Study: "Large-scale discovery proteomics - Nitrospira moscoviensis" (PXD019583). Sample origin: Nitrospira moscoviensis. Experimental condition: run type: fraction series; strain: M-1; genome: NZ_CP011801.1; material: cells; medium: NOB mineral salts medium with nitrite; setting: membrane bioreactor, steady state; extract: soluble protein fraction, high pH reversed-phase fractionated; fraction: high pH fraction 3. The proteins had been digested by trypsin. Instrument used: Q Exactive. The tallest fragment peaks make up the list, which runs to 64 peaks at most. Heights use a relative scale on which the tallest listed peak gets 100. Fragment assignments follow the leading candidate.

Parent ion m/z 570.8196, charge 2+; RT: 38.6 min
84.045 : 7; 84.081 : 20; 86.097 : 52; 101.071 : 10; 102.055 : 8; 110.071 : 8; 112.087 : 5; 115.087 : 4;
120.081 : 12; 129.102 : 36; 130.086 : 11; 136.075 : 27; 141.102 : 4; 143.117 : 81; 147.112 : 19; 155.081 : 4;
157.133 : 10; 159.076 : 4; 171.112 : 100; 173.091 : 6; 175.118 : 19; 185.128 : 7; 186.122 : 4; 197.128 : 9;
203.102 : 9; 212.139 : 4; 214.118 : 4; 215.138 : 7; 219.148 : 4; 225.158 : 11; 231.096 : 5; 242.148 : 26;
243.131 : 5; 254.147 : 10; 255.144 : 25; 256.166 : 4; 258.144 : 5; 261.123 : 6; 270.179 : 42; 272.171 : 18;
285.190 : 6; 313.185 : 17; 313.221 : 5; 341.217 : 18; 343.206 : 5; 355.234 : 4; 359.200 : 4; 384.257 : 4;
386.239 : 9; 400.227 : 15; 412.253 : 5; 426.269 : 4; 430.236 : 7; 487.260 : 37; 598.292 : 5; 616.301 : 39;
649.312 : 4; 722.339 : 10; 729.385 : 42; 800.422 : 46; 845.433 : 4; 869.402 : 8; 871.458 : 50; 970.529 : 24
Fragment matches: 175.118 y1 +R; 272.171 y2 +P; 343.206 y3 +A; 400.227 y4 +G; 487.260 y5 +S; 616.301 y6 +E; 729.385 y7 +L; 800.422 y8 +A; 871.458 y9 +A; 970.529 y10 +V; 171.112 b2 +AV; 270.179 b3 +V; 341.217 b4 +A; 412.253 b5 +A; 255.144 y2-NH3; 598.292 y6-H2O; 143.117 a2; 313.221 a4; 384.257 a5; 157.133 int AL-CO; 185.128 int AL; 215.138 int LE-CO; 242.148 int VAA; 243.131 int LE; 256.166 int AAL; 355.234 int VAAL; 84.045 Imm-E-H2O; 86.097 Imm-L/I; 102.055 Imm-E; 112.087 Imm-R-NH3
Peptide: AVVAALESGAPR
Probability: 99%
Other possibilities: n/a
Molecular formula: C49H85N15O16
Species: Nitrospira moscoviensis
Residues the ladder does not order: A1-V2